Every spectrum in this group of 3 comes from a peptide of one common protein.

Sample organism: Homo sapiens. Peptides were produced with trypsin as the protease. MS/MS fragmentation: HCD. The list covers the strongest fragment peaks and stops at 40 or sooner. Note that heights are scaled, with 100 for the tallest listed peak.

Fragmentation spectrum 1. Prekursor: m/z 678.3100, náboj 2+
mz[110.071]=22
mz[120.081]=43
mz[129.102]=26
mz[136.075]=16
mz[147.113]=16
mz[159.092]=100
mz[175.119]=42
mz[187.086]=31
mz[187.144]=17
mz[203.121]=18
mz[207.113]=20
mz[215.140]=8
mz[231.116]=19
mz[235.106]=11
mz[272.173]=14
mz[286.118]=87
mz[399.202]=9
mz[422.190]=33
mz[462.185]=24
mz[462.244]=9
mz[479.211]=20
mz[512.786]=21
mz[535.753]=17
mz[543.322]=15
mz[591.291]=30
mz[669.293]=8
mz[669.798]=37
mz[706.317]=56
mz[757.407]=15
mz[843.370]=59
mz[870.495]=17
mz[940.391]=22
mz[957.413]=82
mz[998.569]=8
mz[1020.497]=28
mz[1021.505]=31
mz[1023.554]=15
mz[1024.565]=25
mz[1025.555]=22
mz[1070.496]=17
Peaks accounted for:
- 175.119: y1
- 462.244: y3
- 591.291: y4
- 706.317: y5
- 843.370: y6
- 422.190: y6 2+
- 957.413: y7
- 479.211: y7 2+
- 1070.496: y8
- 535.753: y8 2+
- 286.118: b2
- 399.202: b3
- 940.391: y7-NH3
- 669.798: prec-NH3 2+
- 110.071: immonium H
- 159.092: immonium W
Proposed peptide: (+42.01)-GWLNHDETWR
Probability correct: 0.99

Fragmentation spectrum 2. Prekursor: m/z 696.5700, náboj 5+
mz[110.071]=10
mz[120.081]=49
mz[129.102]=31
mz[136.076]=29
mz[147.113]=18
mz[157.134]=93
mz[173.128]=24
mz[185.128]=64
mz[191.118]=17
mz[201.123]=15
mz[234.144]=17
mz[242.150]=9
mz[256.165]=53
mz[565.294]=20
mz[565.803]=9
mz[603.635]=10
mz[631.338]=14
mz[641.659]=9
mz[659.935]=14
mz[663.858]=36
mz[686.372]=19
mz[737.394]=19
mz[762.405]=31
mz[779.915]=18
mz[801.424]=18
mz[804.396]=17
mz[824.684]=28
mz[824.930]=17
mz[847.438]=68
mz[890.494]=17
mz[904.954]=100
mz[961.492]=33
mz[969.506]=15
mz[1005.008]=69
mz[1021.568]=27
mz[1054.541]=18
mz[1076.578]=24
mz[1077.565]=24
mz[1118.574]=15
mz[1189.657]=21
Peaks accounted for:
- 147.113: y1
- 234.144: y2
- 762.405: y7
- 890.494: y8
- 1076.578: y9
- 1189.657: y10
- 663.858: y11 2+
- 737.394: y12 2+
- 847.438: y14 2+
- 565.294: y14 3+
- 904.954: y15 2+
- 603.635: y15 3+
- 961.492: y16 2+
- 1005.008: y17 2+
- 1054.541: y18 2+
- 1118.574: y20 2+
- 185.128: b2
- 256.165: b3
- 565.803: b10 2+
- 686.372: b13 2+
- 129.102: y1-H2O
- 157.134: a2
- 173.128: internal SL-CO
- 201.123: internal SL
- 242.150: internal LGA
- 110.071: immonium H
- 120.081: immonium F
- 136.076: immonium Y
Proposed peptide: ALAFNNKNKELGAVSLDGYFHLWKAENTLSK
Probability correct: 0.99

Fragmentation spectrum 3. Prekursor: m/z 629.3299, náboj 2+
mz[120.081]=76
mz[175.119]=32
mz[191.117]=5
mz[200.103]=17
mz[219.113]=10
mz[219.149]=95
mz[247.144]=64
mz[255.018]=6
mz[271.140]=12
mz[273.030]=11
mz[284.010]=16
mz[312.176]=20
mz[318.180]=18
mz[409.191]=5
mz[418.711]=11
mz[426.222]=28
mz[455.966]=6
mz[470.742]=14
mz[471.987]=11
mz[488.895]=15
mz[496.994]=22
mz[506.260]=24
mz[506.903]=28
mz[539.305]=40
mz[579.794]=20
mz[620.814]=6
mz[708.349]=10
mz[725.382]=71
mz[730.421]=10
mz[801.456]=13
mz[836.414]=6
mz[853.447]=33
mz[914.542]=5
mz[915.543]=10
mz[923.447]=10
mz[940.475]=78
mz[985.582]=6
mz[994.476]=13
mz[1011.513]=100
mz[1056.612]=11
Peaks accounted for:
- 175.119: y1
- 312.176: y2
- 426.222: y3
- 539.305: y4
- 725.382: y5
- 853.447: y6
- 940.475: y7
- 470.742: y7 2+
- 1011.513: y8
- 506.260: y8 2+
- 579.794: y9 2+
- 247.144: b2
- 318.180: b3
- 409.191: y3-NH3
- 836.414: y6-NH3
- 418.711: y6-NH3 2+
- 923.447: y7-NH3
- 219.149: a2
- 620.814: prec-NH3 2+
- 191.117: internal FA-CO
- 219.113: internal FA
- 120.081: immonium F
Proposed peptide: VFASQWLNHR
Probability correct: 0.99

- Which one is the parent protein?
  DDB1- and CUL4-associated factor 12 (DCAF12, Q5T6F0).

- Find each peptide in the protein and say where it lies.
  VFASQWLNHR (92-101), ALAFNNKNKELGAVSLDGYFHLWKAENTLSK (257-287), GWLNHDETWR (399-408).

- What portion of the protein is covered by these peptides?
  Coverage = 51/453 residues = 11%.